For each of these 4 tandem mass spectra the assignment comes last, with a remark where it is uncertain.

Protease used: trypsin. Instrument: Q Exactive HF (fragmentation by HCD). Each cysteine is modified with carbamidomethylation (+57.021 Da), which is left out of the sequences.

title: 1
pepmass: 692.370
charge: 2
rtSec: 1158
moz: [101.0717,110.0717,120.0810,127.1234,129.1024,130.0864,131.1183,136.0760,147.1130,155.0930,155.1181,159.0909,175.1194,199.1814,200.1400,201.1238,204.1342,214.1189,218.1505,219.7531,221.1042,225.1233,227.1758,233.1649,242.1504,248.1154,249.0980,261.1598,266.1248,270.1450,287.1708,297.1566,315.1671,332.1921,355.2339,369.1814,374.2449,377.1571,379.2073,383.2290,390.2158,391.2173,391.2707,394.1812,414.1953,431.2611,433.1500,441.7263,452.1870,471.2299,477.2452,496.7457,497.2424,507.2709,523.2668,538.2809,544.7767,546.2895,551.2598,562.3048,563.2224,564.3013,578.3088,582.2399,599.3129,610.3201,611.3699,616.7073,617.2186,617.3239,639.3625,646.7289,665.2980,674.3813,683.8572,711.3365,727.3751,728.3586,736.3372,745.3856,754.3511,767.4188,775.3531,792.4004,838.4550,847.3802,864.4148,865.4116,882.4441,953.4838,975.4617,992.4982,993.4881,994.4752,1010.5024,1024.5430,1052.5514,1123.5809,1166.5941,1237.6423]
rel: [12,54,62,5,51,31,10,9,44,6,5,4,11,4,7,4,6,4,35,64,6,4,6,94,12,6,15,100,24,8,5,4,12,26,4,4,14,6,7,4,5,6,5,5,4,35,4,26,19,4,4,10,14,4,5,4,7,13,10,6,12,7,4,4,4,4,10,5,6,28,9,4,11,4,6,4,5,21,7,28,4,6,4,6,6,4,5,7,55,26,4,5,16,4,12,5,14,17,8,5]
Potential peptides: {"FLLQHQADVNAK": 0.99}
Elemental formula: C62H98N18O18; Calculated mass: 1382.7306 Da; Bonds covered: 10 of 11
Fragment ions: 147.1130 (y1+) | 218.1505 (y2+) | 332.1921 (y3+) | 431.2611 (y4+) | 546.2895 (y5+) | 617.3239 (y6+) | 745.3856 (y7+) | 882.4441 (y8+) | 441.7263 (y8++) | 1010.5024 (y9+) | 1123.5809 (y10+) | 261.1598 (b2+) | 374.2449 (b3+) | 639.3625 (b5+) | 767.4188 (b6+) | 838.4550 (b7+) | 953.4838 (b8+) | 477.2452 (b8++) | 1052.5514 (b9+) | 1166.5941 (b10+) | 1237.6423 (b11+) | 129.1024 (y1-H2O+) | 130.0864 (y1-NH3+) | 200.1400 (y2-H2O+) | 201.1238 (y2-NH3+) | 315.1671 (y3-NH3+) | 599.3129 (y6-H2O+) | 727.3751 (y7-H2O+) | 728.3586 (y7-NH3+) | 865.4116 (y8-NH3+) | 992.4982 (y9-H2O+) | 496.7457 (y9-H2O++) | 497.2424 (y9-NH3++) | 610.3201 (b11-H2O++) | 233.1649 (a2+) | 611.3699 (a5+) | 683.8572 (prec-NH3++) | 199.1814 (LL-CO internal) | 214.1189 (VN internal) | 227.1758 (LL internal) | 242.1504 (LQ internal) | 266.1248 (QH internal) | 355.2339 (LLQ internal) | 379.2073 (LQH internal) | 394.1812 (QHQ internal) | 414.1953 (QADV internal) | 452.1870 (HQAD internal) | 507.2709 (LQHQ internal) | 101.0717 (Imm-Q) | 110.0717 (Imm-H) | 120.0810 (Imm-F)

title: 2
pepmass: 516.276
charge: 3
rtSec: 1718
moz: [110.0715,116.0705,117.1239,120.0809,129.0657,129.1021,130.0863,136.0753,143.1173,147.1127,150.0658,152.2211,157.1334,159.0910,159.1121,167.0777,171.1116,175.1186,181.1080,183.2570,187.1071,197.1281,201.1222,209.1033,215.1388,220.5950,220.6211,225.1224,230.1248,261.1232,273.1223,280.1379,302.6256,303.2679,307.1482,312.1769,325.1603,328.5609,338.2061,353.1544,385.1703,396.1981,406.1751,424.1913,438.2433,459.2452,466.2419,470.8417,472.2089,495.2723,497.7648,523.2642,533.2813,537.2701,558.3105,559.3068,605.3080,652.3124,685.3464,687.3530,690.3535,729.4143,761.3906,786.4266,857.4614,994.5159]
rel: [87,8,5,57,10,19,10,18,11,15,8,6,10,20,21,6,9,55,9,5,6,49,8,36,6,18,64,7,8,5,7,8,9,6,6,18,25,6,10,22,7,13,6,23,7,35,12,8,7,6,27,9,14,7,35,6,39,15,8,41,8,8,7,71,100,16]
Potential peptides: {"[Gln->pyro-Glu]-QLLGSAHAVEVFHR": 0.99}
Elemental formula: C70H107N21O19; Calculated mass: 1545.8052 Da; Bonds covered: 11 of 13
Fragment ions: 175.1186 (y1+) | 312.1769 (y2+) | 459.2452 (y3+) | 230.1248 (y3++) | 558.3105 (y4+) | 687.3530 (y5+) | 786.4266 (y6+) | 857.4614 (y7+) | 994.5159 (y8+) | 497.7648 (y8++) | 533.2813 (y9++) | 605.3080 (y11++) | 225.1224 (b2+) | 338.2061 (b3+) | 690.3535 (b7+) | 761.3906 (b8+) | 197.1281 (a2+) | 143.1173 (LG-CO internal) | 171.1116 (LG internal) | 181.1080 (AH-CO internal) | 209.1033 (AH internal) | 280.1379 (AHA internal) | 353.1544 (GSAH internal) | 110.0715 (Imm-H) | 120.0809 (Imm-F)

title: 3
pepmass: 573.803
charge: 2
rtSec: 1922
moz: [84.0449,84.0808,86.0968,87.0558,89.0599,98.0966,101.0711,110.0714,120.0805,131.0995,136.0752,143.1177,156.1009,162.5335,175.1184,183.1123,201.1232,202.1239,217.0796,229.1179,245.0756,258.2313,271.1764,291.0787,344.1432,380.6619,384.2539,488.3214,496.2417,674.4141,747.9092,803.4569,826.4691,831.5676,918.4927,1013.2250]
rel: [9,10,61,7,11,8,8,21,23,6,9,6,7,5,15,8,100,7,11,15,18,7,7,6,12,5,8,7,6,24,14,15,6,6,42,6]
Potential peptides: {"DIDEVSSLLR": 0.85}
Elemental formula: C48H83N13O19; Calculated mass: 1145.5928 Da; Bonds covered: 5 of 9
Fragment ions: 175.1184 (y1+) | 488.3214 (y4+) | 674.4141 (y6+) | 803.4569 (y7+) | 918.4927 (y8+) | 229.1179 (b2+) | 344.1432 (b3+) | 271.1764 (y2-NH3+) | 384.2539 (y3-NH3+) | 201.1232 (a2+) | 217.0796 (DE-CO internal) | 245.0756 (DE internal) | 84.0449 (Imm-E-H2O) | 86.0968 (Imm-L/I)

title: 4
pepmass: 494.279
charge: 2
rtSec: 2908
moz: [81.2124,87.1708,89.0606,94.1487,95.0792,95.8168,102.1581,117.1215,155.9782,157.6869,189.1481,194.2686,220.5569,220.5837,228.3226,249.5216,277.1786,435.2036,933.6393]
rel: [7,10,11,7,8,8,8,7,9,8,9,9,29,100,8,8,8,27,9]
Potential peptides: unknown